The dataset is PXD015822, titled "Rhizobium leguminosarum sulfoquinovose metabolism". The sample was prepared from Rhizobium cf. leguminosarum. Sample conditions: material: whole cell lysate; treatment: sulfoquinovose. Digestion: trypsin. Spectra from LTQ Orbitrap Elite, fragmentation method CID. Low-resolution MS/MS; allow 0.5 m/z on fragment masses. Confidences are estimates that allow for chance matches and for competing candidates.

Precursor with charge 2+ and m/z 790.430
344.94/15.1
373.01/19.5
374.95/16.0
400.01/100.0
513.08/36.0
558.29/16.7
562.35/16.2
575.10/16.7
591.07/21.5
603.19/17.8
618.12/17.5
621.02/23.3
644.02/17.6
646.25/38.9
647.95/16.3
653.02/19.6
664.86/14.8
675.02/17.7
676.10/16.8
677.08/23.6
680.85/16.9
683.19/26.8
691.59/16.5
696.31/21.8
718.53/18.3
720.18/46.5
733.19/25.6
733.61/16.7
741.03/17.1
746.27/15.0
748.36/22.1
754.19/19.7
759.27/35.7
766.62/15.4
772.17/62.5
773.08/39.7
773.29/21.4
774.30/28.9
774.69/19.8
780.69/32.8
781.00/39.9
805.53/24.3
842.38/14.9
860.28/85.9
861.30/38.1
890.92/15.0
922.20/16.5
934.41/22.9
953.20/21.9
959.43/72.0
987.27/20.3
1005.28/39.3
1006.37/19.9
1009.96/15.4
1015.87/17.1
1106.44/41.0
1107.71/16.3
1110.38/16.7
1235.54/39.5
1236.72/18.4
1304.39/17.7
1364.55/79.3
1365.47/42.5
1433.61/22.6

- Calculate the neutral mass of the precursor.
  M = (m/z − 1.00728) × 2 = 1578.845 Da.

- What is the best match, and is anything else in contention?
  SKEEFVTLASIVEK
Reliability: confident

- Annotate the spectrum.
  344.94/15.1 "b3"
373.01/19.5 "?"
374.95/16.0 "y3"
400.01/100.0 "?"
513.08/36.0 "?"
558.29/16.7 "?"
562.35/16.2 "?"
575.10/16.7 "y5"
591.07/21.5 "?"
603.19/17.8 "b5-18 or b11(2+)"
618.12/17.5 "y11(2+)"
621.02/23.3 "b5"
644.02/17.6 "?"
646.25/38.9 "y6"
647.95/16.3 "?"
653.02/19.6 "?"
664.86/14.8 "?"
675.02/17.7 "?"
676.10/16.8 "?"
677.08/23.6 "?"
680.85/16.9 "?"
683.19/26.8 "?"
691.59/16.5 "?"
696.31/21.8 "?"
718.53/18.3 "?"
720.18/46.5 "b6"
733.19/25.6 "?"
733.61/16.7 "?"
741.03/17.1 "?"
746.27/15.0 "?"
748.36/22.1 "?"
754.19/19.7 "?"
759.27/35.7 "y7"
766.62/15.4 "?"
772.17/62.5 "?"
773.08/39.7 "?"
773.29/21.4 "?"
774.30/28.9 "?"
774.69/19.8 "?"
780.69/32.8 "?"
781.00/39.9 "precursor-18(2+)"
805.53/24.3 "?"
842.38/14.9 "y8-18"
860.28/85.9 "y8"
861.30/38.1 "y8 iso1"
890.92/15.0 "?"
922.20/16.5 "?"
934.41/22.9 "b8"
953.20/21.9 "?"
959.43/72.0 "y9"
987.27/20.3 "b9-18"
1005.28/39.3 "b9"
1006.37/19.9 "b9 iso1"
1009.96/15.4 "?"
1015.87/17.1 "?"
1106.44/41.0 "y10"
1107.71/16.3 "?"
1110.38/16.7 "?"
1235.54/39.5 "y11"
1236.72/18.4 "y11 iso1"
1304.39/17.7 "?"
1364.55/79.3 "y12"
1365.47/42.5 "y12 iso1"
1433.61/22.6 "b13"

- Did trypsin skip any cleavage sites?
  The number of missed sites is 1: after K2.

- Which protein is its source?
  Endolytic murein transglycosylase (mltG, A0A7Z0IX33, Rhizobium leguminosarum), residues 243 to 256 (other genes whose proteins hold it: 1).

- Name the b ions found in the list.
  b3, b5, b6, b8, b9 and b13.